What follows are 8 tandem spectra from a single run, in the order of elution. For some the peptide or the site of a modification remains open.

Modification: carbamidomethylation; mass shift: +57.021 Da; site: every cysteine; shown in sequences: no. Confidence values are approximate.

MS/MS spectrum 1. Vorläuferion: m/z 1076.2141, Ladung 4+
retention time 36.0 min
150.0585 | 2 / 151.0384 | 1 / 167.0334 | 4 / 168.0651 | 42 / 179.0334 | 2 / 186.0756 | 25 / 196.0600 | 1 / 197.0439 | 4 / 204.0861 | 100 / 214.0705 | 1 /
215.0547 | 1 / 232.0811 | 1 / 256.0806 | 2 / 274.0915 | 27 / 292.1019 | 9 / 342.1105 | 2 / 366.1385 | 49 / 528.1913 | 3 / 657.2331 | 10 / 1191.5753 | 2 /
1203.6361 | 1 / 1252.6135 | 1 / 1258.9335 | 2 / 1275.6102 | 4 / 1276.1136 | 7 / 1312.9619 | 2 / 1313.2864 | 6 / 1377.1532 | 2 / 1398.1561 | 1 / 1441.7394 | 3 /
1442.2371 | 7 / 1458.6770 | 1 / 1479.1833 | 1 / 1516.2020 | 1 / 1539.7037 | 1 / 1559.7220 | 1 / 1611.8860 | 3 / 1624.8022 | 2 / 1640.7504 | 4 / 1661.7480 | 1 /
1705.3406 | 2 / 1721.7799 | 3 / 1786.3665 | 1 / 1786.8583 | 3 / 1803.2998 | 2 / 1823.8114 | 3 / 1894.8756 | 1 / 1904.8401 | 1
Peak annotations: nothing assigned
Top hit: no confident match

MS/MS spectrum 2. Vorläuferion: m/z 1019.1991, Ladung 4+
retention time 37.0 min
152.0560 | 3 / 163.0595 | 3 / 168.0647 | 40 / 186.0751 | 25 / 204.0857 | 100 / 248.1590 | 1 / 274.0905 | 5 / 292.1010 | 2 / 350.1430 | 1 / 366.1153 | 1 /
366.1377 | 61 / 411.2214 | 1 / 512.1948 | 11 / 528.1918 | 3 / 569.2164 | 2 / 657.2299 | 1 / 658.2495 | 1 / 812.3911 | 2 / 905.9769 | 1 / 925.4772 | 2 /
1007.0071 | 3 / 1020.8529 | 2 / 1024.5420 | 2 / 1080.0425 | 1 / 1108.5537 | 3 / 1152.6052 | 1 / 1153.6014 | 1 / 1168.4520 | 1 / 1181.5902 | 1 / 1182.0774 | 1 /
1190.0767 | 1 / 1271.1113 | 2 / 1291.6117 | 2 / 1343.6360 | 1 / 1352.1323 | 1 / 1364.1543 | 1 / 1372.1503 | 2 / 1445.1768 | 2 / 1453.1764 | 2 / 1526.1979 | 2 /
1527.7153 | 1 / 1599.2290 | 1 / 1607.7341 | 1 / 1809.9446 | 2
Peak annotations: 248.1590 (y2 +TK), 411.2214 (y3 +Y), 812.3911 (y6 +NTW), 925.4772 (y7 +L), 1024.5420 (y8 +V), 1152.6052 (y9 +Q), 168.0647 (ox HexNAc-2H2O), 186.0751 (ox HexNAc-H2O), 204.0857 (ox HexNAc), 274.0905 (ox NeuAc-H2O), 292.1010 (ox NeuAc), 366.1377 (ox HexHexNAc), 512.1948 (ox HexHexNAcFuc), 528.1918 (ox Hex2HexNAc), 657.2299 (ox HexHexNAcNeuAc), 1007.0071 (Y1++), 1080.0425 (Y1+Fuc++), 1108.5537 (Y2++), 1181.5902 (Y2+Fuc++), 1809.9446 (Y0), 1153.6014 (y9 M+1)
Top hit: LN[Glycan:HexNAc5Hex5Fuc1NeuAc1]DTTLQVLNTWYTK via the M+1 peak
Confidence: 90%
Other possibilities: none
Modifications: an N-glycan of composition HexNAc5Hex5Fuc1NeuAc1 on N2
Formula: C169H270N26O88
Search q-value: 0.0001
Order not fixed by the main ion series: L1-L6, N10-W12, T14-K15

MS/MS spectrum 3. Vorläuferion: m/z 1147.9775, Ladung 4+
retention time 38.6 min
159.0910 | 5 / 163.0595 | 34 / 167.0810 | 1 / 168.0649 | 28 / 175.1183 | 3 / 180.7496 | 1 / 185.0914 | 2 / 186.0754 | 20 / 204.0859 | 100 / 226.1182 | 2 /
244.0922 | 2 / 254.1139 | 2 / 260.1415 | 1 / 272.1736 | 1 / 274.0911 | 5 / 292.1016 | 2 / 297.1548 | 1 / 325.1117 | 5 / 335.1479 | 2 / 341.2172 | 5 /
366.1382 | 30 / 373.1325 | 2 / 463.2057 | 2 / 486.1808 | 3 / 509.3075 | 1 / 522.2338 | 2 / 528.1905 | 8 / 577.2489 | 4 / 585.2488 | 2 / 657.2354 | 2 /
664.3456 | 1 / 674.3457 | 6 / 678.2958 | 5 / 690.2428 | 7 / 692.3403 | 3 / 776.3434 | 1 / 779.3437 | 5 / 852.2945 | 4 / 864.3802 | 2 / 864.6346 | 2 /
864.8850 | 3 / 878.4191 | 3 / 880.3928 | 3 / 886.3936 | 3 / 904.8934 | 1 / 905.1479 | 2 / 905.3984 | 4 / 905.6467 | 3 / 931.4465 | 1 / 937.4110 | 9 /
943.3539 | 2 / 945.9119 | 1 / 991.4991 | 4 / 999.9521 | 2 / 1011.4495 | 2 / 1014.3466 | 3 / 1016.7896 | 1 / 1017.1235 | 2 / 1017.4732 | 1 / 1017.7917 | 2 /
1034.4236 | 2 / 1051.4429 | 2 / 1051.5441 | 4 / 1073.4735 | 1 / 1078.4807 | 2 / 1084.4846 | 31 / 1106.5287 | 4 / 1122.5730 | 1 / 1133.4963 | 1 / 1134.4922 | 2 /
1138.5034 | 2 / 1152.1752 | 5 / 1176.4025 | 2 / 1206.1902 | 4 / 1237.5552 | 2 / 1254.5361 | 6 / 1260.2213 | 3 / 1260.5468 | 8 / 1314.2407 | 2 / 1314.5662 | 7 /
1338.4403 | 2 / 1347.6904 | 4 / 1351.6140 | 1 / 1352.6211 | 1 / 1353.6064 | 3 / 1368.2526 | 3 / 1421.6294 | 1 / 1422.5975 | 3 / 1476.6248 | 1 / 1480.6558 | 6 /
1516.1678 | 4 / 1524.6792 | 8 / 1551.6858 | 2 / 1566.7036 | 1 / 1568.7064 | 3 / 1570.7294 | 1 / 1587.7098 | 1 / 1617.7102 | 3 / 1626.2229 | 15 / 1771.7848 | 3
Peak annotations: 175.1183 (y1 +R), 335.1479 (y2 +C), 463.2057 (y3 +Q), 577.2489 (y4 +N), 678.2958 (y5 +T), 779.3437 (y6 +T), 880.3928 (y7 +T), 937.4110 (y8 +G), 1568.7064 (y14), 260.1415 (b2 +MK), 522.2338 (b4 +FD), 692.3403 (b6 +GL), 878.4191 (b7 +W), 991.4991 (b8 +I), 1106.5287 (b9 +D), 1351.6140 (b11 +MN), 1480.6558 (b12 +E), 1034.4236 (y9-NH3), 1133.4963 (y10-NH3), 1551.6858 (y14-NH3), 776.3434 (y14-NH3++), 664.3456 (a6), 168.0649 (ox HexNAc-2H2O), 186.0754 (ox HexNAc-H2O), 204.0859 (ox HexNAc), 366.1382 (ox HexHexNAc), 528.1905 (ox Hex2HexNAc), 864.3802 (Y2++++), 904.8934 (Y3++++), 1016.7896 (Y0+++), 1084.4846 (Y1+++), 1152.1752 (Y2+++), 1206.1902 (Y3+++), 1524.6792 (Y0++), 1626.2229 (Y1++), 167.0810 (int PS-H2O), 185.0914 (int PS), 244.0922 (int NE), 159.0910 (W immonium), 864.6346 (Y2++++ M+1), 864.8850 (Y2++++ M+2), 905.1479 (Y3++++ M+1), 905.3984 (Y3++++ M+2), 905.6467 (Y3++++ M+3), 1017.1235 (Y0+++ M+1), 1134.4922 (y10-NH3 M+1), 1352.6211 (b11 M+1)
Top hit: MKFDGLWIDMNEPSSFVNGTTTNQCR, glycosylated (about 1541 Da of glycan, composition uncertain)
Confidence: 90%
Other possibilities: none

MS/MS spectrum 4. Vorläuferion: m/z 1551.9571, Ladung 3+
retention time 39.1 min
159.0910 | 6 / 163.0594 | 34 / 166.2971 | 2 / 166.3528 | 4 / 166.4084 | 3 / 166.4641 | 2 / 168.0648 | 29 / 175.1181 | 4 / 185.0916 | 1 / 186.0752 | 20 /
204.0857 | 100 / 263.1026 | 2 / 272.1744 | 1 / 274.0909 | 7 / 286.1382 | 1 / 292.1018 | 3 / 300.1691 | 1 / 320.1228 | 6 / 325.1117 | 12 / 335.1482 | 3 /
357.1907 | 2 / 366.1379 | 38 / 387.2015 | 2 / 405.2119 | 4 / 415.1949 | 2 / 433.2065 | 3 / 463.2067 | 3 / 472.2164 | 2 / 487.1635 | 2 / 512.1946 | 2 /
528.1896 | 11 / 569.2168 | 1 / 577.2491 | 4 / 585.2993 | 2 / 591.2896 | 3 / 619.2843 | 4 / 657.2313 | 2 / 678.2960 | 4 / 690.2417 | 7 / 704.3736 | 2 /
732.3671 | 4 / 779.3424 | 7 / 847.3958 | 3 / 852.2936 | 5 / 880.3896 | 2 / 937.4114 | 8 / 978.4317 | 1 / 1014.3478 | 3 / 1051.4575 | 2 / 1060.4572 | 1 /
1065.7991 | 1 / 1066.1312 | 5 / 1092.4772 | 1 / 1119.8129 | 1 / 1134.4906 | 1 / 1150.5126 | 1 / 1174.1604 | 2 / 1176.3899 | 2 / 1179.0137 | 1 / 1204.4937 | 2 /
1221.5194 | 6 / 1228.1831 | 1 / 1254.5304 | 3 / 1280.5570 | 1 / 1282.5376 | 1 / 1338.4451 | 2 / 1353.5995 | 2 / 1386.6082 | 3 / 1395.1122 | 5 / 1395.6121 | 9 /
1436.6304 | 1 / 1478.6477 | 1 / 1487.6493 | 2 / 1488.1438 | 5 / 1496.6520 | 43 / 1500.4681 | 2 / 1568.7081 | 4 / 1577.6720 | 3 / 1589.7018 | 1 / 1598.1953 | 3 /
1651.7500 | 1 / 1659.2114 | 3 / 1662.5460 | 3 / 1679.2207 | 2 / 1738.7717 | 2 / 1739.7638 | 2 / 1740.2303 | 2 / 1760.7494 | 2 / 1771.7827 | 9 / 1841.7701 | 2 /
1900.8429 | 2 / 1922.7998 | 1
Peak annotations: 175.1181 (y1 +R), 335.1482 (y2 +C), 463.2067 (y3 +Q), 577.2491 (y4 +N), 678.2960 (y5 +T), 779.3424 (y6 +T), 880.3896 (y7 +T), 937.4114 (y8 +G), 1051.4575 (y9 +N), 1150.5126 (y10 +V), 1568.7081 (y14), 1179.0137 (y20++), 263.1026 (b2 +FD), 320.1228 (b3 +G), 433.2065 (b4 +L), 619.2843 (b5 +W), 732.3671 (b6 +I), 847.3958 (b7 +D), 978.4317 (b8 +M), 1092.4772 (b9 +N), 1221.5194 (b10 +E), 1738.7717 (b15), 1280.5570 (y11-NH3), 415.1949 (b4-H2O), 1204.4937 (b10-NH3), 405.2119 (a4), 591.2896 (a5), 704.3736 (a6), 168.0648 (ox HexNAc-2H2O), 186.0752 (ox HexNAc-H2O), 204.0857 (ox HexNAc), 366.1379 (ox HexHexNAc), 528.1896 (ox Hex2HexNAc), 1065.7991 (Y2+++), 1119.8129 (Y3+++), 1395.1122 (Y0++), 1496.6520 (Y1++), 1598.1953 (Y2++), 1679.2207 (Y3++), 185.0916 (int PS), 272.1744 (int LW-CO), 286.1382 (int DGL), 300.1691 (int LW), 357.1907 (int GLW), 472.2164 (int DGLW), 159.0910 (W immonium), 1395.6121 (Y0++ M+1), 1739.7638 (b15 M+1)
Top hit: FDGLWIDMNEPSSFVNGTTTNQCR carrying about 1865 Da of N-glycan of unsettled composition
Confidence: 90%
Other possibilities: none

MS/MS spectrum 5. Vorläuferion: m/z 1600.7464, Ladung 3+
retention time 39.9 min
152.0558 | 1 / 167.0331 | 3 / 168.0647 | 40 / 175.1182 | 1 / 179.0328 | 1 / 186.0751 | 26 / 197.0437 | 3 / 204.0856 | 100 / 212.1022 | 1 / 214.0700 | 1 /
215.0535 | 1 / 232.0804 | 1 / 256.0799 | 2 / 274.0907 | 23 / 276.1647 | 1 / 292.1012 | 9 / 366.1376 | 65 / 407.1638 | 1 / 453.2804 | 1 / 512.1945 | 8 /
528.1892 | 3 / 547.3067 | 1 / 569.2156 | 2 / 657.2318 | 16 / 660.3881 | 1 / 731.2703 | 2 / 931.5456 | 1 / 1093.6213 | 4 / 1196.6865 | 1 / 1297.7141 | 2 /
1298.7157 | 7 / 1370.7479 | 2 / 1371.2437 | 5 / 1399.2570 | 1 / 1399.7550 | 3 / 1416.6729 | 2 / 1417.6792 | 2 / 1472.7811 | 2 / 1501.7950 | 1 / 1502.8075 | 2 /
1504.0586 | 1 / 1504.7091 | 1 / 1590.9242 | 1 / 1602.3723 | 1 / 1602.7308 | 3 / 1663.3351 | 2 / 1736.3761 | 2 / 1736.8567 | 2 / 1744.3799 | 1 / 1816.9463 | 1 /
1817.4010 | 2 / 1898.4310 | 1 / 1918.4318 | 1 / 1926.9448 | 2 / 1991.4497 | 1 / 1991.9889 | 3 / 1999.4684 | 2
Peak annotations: nothing assigned
Top hit: no reliable match

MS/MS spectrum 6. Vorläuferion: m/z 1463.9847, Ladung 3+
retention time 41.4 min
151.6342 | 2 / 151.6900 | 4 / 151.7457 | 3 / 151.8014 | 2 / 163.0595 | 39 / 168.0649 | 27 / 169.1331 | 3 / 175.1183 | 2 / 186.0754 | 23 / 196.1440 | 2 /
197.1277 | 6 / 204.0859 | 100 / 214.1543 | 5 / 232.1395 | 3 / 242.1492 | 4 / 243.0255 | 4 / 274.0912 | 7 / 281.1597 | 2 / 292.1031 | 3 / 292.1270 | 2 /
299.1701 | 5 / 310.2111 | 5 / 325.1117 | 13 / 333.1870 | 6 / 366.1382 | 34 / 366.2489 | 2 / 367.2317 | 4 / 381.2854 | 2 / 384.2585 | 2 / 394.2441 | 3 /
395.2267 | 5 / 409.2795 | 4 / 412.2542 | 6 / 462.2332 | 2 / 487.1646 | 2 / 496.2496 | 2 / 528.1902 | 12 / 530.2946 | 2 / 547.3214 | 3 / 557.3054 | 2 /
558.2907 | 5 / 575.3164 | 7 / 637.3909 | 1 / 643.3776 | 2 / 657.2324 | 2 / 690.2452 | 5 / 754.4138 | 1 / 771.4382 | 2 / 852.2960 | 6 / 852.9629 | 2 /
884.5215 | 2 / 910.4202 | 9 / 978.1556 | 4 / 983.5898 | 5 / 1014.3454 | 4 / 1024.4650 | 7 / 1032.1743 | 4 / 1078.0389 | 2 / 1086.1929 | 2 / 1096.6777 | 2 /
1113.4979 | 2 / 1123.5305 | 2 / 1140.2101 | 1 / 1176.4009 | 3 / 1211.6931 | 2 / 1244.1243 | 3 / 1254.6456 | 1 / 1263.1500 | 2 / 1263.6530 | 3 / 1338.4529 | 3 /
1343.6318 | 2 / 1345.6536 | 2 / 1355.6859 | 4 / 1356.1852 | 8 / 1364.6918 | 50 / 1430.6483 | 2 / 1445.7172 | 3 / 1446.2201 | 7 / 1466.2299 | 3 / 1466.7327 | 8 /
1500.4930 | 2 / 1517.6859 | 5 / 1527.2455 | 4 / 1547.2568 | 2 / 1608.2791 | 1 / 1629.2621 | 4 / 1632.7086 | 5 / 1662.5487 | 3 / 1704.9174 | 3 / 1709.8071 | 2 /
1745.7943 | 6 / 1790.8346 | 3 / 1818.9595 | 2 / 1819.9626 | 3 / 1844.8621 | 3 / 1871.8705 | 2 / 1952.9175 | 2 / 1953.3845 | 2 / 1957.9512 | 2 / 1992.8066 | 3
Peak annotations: 175.1183 (y1 +R), 232.1395 (y2 +G), 333.1870 (y3 +T), 496.2496 (y4 +Y), 242.1492 (b2 +QI), 299.1701 (b3 +G), 412.2542 (b4 +L), 575.3164 (b5 +Y), 771.4382 (b7 +PV), 884.5215 (b8 +L), 983.5898 (b9 +V), 1096.6777 (b10 +I), 1211.6931 (b11 +D), 1704.9174 (b16), 1818.9595 (b17 +N), 281.1597 (b3-H2O), 394.2441 (b4-H2O), 395.2267 (b4-NH3), 557.3054 (b5-H2O), 558.2907 (b5-NH3), 754.4138 (b7-NH3), 214.1543 (a2), 384.2585 (a4), 547.3214 (a5), 168.0649 (ox HexNAc-2H2O), 186.0754 (ox HexNAc-H2O), 204.0859 (ox HexNAc), 366.1382 (ox HexHexNAc), 528.1902 (ox Hex2HexNAc), 1263.1500 (Y0++), 1364.6918 (Y1++), 1466.2299 (Y2++), 1547.2568 (Y3++), 169.1331 (int PV-CO), 197.1277 (int PV), 310.2111 (int PVL), 409.2795 (int PVLV), 637.3909 (int PVLVID), 1263.6530 (Y0++ M+1), 1466.7327 (Y2++ M+1), 1819.9626 (b17 M+1)
Top hit: QIGLYPVLVIDSSGYVNPNYTGR carrying about 1865 Da of N-glycan of unsettled composition
Confidence: 90%
Other possibilities: none

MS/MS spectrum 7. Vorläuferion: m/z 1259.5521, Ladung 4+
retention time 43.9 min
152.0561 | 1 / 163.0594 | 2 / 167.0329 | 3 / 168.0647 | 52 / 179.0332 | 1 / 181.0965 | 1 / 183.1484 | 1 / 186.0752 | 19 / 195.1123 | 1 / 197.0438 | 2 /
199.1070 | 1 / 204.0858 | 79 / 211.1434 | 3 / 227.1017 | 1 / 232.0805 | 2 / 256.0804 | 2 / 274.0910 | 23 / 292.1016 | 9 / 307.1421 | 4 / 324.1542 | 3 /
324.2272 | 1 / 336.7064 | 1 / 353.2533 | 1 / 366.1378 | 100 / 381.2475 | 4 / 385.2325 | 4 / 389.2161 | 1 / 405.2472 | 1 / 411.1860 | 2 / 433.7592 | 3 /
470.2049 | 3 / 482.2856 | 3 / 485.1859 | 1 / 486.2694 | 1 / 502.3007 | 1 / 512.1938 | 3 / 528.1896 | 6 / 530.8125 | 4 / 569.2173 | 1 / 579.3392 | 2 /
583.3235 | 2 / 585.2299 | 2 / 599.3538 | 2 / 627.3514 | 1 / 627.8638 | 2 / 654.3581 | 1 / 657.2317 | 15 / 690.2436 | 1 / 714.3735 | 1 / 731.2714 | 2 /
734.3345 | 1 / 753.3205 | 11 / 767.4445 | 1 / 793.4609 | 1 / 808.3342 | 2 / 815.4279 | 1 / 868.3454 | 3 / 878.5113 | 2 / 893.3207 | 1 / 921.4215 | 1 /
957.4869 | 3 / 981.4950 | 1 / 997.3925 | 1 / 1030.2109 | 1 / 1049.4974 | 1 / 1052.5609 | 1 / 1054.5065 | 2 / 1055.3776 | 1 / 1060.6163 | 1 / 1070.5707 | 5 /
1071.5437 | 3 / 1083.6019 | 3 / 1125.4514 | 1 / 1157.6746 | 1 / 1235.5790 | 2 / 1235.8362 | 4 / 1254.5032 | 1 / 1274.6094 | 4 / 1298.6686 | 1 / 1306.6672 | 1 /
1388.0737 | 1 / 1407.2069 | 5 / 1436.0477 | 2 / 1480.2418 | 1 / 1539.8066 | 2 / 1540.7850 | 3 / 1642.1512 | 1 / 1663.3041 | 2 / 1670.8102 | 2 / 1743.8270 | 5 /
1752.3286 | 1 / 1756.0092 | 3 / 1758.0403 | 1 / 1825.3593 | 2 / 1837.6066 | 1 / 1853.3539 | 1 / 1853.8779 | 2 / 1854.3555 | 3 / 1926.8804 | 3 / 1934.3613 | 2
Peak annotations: 627.3514 (b6), 957.4869 (b9 +MQA), 1070.5707 (b10 +L), 1298.6686 (b12 +PM), 1539.8066 (b15 +GAL), 1054.5065 (y10-NH3), 1052.5609 (b10-H2O), 599.3538 (a6), 168.0647 (ox HexNAc-2H2O), 186.0752 (ox HexNAc-H2O), 204.0858 (ox HexNAc), 274.0910 (ox NeuAc-H2O), 292.1016 (ox NeuAc), 366.1378 (ox HexHexNAc), 512.1938 (ox HexHexNAcFuc), 528.1896 (ox Hex2HexNAc), 657.2317 (ox HexHexNAcNeuAc), 1407.2069 (Y1++), 1480.2418 (Y1+Fuc++), 1670.8102 (Y4++), 181.0965 (int TP-H2O), 183.1484 (int PL-CO), 199.1070 (int TP), 211.1434 (int PL), 324.2272 (int PLL), 583.3235 (int PLLMQ)
Top hit: MATPLLMQALPMGALPQGPMQN[Glycan:HexNAc5Hex6Fuc1NeuAc1]ATK
Confidence: 90%
Other possibilities: none
Modifications: an N-glycan of composition HexNAc5Hex6Fuc1NeuAc1 on N22
Formula: C206H344N36O99S4
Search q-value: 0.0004
Order not fixed by the main ion series: M1-L6, M7-A9, P11-M12, G13-L15, P16-K25

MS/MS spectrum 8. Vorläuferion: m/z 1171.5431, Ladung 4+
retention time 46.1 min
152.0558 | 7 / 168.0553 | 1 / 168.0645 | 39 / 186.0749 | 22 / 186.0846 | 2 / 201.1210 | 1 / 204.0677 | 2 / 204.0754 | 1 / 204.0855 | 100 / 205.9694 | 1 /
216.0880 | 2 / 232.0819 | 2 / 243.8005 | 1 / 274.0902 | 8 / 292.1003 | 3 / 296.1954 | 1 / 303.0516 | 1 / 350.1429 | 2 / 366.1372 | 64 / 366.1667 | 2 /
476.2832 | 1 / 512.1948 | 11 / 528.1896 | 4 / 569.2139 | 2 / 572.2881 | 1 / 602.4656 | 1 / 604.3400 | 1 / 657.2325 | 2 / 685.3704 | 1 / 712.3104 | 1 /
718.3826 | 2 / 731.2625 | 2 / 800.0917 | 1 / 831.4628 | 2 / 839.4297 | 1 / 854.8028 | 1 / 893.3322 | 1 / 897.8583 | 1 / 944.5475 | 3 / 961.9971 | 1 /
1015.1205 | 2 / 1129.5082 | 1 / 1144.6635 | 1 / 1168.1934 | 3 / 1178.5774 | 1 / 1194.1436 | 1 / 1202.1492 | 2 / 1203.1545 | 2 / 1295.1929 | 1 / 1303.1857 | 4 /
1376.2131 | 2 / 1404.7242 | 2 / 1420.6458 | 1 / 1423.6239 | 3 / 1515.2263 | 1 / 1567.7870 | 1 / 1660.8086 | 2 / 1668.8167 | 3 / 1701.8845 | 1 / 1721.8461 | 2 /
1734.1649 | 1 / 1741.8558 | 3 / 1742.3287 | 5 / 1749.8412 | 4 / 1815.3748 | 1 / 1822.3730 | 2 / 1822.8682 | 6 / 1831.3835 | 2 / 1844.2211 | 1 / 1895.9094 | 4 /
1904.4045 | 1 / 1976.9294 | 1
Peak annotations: 476.2832 (y4), 604.3400 (y5 +Q), 718.3826 (y6 +N), 831.4628 (y7 +L), 944.5475 (y8 +I), 1144.6635 (y10 +TV), 201.1210 (b2 +LS), 685.3704 (b6), 296.1954 (b3-H2O), 168.0645 (ox HexNAc-2H2O), 186.0749 (ox HexNAc-H2O), 204.0855 (ox HexNAc), 366.1372 (ox HexHexNAc), 512.1948 (ox HexHexNAcFuc), 528.1896 (ox Hex2HexNAc), 1303.1857 (Y1++), 1376.2131 (Y1+Fuc++), 1404.7242 (Y2++)
Top hit: LSLLEEPGNGTFTVILNQLTSR carrying about 2280 Da of N-glycan of unsettled composition, taking the precursor as the M+1 isotope peak
Confidence: 90%
Other possibilities: none

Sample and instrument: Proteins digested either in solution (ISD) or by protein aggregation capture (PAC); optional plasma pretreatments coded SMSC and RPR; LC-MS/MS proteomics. enzyme=trypsin. The spectra were recorded with HCD fragmentation.